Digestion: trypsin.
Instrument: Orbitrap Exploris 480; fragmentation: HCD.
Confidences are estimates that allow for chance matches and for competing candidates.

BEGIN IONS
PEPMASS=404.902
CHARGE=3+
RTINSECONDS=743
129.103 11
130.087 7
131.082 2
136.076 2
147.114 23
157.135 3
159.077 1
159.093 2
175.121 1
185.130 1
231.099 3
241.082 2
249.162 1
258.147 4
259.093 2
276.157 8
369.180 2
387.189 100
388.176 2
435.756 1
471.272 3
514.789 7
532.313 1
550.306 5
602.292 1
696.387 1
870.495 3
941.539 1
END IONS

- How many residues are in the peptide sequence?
  Residues: 11.

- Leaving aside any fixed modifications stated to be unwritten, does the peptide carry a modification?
  Negative.

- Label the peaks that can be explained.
  y1 +K	147.11
y7	870.50
y7 2+	435.76
y8 +A	941.54
y8 2+	471.27
y9 2+ +S	514.79
y10 2+ +A	550.31
b2 +LA	185.13
y1-H2O	129.10
y1-NH3	130.09
a2	157.14
Imm-W	159.09

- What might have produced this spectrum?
    LASAGVRPQWK, probability 0.99

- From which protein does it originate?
  Alanine racemase (DEACI_0381, A0A8S0WL09), residues 191 to 201.

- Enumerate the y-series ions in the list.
  y1, y7, y8, y9 and y10.